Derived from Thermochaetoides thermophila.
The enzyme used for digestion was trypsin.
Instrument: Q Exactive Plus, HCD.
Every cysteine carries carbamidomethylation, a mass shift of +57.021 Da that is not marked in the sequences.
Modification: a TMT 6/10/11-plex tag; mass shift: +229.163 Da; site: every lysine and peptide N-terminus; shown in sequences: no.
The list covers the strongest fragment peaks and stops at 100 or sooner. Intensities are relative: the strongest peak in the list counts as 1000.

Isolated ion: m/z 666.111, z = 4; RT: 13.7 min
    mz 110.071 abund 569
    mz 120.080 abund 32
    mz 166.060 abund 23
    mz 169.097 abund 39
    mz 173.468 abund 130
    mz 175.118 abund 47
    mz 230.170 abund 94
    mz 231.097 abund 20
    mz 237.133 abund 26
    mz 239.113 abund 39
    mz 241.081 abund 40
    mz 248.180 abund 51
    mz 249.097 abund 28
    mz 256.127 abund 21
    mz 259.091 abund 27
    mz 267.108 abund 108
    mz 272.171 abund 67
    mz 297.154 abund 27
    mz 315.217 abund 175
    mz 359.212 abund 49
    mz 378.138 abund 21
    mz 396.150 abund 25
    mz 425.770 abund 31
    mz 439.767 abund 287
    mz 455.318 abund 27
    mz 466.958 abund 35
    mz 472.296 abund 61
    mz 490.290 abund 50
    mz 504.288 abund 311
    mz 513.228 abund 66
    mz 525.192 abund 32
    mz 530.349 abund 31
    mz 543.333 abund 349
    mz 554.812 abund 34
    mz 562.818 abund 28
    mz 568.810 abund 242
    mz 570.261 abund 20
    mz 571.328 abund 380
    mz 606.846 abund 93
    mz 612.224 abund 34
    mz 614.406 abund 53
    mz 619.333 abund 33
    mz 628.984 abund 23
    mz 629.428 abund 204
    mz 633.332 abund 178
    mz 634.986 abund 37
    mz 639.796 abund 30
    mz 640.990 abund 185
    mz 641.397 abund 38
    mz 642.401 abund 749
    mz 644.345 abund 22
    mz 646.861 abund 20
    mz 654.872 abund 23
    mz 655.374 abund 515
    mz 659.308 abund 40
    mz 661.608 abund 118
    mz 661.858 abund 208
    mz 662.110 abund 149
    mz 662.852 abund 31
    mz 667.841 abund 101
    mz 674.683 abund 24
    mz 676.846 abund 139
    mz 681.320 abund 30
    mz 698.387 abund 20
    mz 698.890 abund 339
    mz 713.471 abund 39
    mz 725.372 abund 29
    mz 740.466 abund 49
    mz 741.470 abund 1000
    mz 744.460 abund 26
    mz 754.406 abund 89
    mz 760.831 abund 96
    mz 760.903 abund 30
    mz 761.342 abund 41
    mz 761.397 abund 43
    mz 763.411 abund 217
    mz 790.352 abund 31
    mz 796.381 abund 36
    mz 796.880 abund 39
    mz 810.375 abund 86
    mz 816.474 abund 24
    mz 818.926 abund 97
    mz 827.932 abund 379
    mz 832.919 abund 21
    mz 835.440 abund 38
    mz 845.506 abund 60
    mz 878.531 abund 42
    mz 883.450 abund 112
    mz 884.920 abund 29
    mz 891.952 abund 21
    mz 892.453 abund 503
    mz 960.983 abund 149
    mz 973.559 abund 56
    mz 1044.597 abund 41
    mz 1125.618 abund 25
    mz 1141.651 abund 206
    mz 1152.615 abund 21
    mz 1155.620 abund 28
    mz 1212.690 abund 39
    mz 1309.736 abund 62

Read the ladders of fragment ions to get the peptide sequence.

Taking the precursor at m/z 666.111 with its charge of 4+, we get a neutral mass of 2660.415 Da.

In the y series, reading runs from the C-terminus and begins at water plus a proton (19.018):
y1 175.118: +156.100 = R
y2 272.171: +97.053 = P
y3 629.428: +357.257 = K(+229.16)
y4 744.460: +115.032 = D
y5 845.506: +101.046 = T
y6 973.559: +128.053 = Q
y7 1044.597: +71.038 = A
y8 1141.651: +97.054 = P
y9 1212.690: +71.039 = A
y10 1309.736: +97.046 = P
The gap from the last y ion to the whole peptide (MH+) is 1351.69, which corresponds to a gap that this step does not resolve

From a start of one proton (1.007), the b ions read from the N-terminal end:
b1 359.212: +358.205 = E with the terminal +229.16
b2 472.296: +113.084 = L/I
b3 543.333: +71.037 = A
b4 642.401: +99.068 = V
b5 741.470: +99.069 = V
b6 878.531: +137.061 = H

From b 878.531, y 1309.736 and the neutral mass: 474.16 = a gap that this step does not resolve

Sequence with mass gaps: ELAVVH<gap 474.16>PAPAQTDKPR. I and L are not distinguished.

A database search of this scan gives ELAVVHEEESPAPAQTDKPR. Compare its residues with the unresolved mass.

474.16 = EEES (calculated 474.160)
Its calculated mass is 2660.418 Da, and the precursor gives 2660.415.

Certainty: 99%
Identified fragments:
110.071  Imm-H
169.097  PA internal
175.118  y1
230.170  whole tag
231.097  EE-CO internal
237.133  VH internal
239.113  HE-CO internal
241.081  EE-H2O internal
249.097  HE-H2O internal
256.127  SPA internal
259.091  EE internal
267.108  HE internal
272.171  y2
297.154  PAQ internal
315.217  y3^2
359.212  b1
378.138  HEE-H2O internal
396.150  HEE internal
439.767  b6^2
455.318  KP internal
472.296  b2
504.288  b7^2
513.228  PAQTD internal
525.192  HEEE internal
543.333  b3
562.818  y8-NH3^2
568.810  b8^2
571.328  y8^2
606.846  y9^2
614.406  a4
629.428  y3
633.332  b9^2
640.990  y15^3
642.401  b4
646.861  y10-NH3^2
655.374  y10^2
661.608  p-H2O^4
661.858  p-NH3^4
662.110  p-NH3^4 iso1
667.841  b10-H2O^2
676.846  b10^2
698.890  y11^2
713.471  a5
725.372  b11^2
741.470  b5
744.460  y4
754.406  y12-H2O^2
763.411  y12^2
818.926  y13-H2O^2
827.932  y13^2
845.506  y5
878.531  b6
883.450  y14-H2O^2
892.453  y14^2
960.983  y15^2
973.559  y6
1044.597  y7
1141.651  y8
1212.690  y9
1309.736  y10